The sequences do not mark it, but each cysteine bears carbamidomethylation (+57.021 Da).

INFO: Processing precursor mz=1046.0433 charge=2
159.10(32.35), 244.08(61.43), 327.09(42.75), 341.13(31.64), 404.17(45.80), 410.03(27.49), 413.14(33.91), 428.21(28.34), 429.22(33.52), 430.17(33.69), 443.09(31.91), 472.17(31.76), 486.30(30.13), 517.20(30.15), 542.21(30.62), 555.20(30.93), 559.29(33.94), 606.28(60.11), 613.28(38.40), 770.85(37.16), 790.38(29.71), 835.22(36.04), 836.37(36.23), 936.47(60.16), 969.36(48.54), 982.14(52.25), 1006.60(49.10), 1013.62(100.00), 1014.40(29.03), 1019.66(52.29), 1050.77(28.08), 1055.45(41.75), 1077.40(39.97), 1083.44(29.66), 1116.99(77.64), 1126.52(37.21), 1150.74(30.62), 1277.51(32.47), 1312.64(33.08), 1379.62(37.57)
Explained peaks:
- y5, 606.28
- y7 +LA, 790.38
- y9 +TD, 1006.60
- y10 +A, 1077.40
- b2 +GW, 244.08
- b4 +LE, 486.30
- immonium W, 159.10
Putative IDs: {"GWLETSQVLATDLALQM(+15.99)AK": "probable, 90%"}
Modified residues: oxidation on M17
Elemental formula: C92H151N23O30S
Precursor error: +0.1 ppm
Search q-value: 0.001
Protein match: 1-(5-phosphoribosyl)-5-[(5-phosphoribosylamino)methylideneamino] imidazole-4-carboxamide isomerase (hisA, Q10Y87)
Protein positions: 139-157
Precursor neutral mass: 2090.072 Da

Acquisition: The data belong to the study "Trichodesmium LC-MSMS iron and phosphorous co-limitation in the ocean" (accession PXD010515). The origin of the sample is Trichodesmium erythraeum IMS101. Experimental condition: strain: IMS101. The protease here was trypsin. The experiment used Orbitrap Fusion as its mass spectrometer. Fragment tolerance: 0.5 m/z.